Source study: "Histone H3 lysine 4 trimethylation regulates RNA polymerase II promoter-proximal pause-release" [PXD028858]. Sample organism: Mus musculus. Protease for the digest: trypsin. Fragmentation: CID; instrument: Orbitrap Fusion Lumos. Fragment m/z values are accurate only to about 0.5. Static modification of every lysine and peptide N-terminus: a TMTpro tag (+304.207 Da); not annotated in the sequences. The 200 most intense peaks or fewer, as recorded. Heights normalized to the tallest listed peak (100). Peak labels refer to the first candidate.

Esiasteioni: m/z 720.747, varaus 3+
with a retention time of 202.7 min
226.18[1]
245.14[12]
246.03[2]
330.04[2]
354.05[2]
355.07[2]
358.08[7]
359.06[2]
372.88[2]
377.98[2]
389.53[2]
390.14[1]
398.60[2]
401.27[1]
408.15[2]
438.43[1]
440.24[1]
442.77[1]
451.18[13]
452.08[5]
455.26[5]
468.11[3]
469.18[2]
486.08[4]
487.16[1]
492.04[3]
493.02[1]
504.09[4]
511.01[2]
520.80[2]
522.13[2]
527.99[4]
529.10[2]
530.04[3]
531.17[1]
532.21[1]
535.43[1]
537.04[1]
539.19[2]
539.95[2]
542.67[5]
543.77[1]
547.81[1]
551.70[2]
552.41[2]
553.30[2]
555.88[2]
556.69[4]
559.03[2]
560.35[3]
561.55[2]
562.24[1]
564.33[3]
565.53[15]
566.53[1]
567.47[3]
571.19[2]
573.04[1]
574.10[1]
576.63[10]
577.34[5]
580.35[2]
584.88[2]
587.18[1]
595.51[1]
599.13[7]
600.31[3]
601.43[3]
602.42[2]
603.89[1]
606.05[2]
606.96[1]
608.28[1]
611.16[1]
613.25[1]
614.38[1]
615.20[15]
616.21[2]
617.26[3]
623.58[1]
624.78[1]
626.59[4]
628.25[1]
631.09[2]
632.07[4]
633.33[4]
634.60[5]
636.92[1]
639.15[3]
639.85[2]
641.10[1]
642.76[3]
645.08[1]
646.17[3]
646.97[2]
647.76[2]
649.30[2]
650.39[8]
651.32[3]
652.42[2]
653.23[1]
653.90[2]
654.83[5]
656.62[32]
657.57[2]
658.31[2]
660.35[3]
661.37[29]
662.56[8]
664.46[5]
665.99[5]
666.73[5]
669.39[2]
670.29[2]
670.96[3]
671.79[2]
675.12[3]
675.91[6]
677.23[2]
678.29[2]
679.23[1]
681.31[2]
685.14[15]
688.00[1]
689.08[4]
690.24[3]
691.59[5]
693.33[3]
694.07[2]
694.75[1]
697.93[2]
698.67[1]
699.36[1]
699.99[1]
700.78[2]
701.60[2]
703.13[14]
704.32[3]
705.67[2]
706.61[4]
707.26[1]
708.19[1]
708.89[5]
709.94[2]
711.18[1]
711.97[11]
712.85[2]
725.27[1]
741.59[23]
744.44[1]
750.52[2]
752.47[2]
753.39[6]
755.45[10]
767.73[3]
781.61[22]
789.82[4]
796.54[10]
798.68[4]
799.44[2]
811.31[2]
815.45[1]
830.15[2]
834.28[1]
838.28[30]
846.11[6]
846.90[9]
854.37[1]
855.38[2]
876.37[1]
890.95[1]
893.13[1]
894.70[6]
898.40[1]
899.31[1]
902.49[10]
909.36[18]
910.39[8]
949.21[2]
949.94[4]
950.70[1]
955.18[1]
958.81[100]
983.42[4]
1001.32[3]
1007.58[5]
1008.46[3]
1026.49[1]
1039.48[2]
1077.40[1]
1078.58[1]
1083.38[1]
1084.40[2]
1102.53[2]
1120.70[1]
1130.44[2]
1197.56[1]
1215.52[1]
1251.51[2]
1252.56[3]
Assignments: 245.14 = y2, 358.08 = y3, 359.06 = y3 M+1, 486.08 = y4, 487.16 = y4 M+1, 599.13 = y5, 600.31 = y5 M+1, 615.20 = b3-18, 633.33 = b3, 781.61 = b12^2, 796.54 = b4, 811.31 = y7, 838.28 = b13^2, 902.49 = b14^2, 909.36 = b5, 910.39 = b5 M+1, 958.81 = b15^2, 1251.51 = y12
Plausible peptides: {"NITYLPAGQSVLLQLPQ[Deamidated]": 0.75, "NITYLPAGQSVLLQ[Deamidated]LPQ": 0.10}
Localization is not certain.
Taxon: Mus musculus
Neutral mass: 2159.219 Da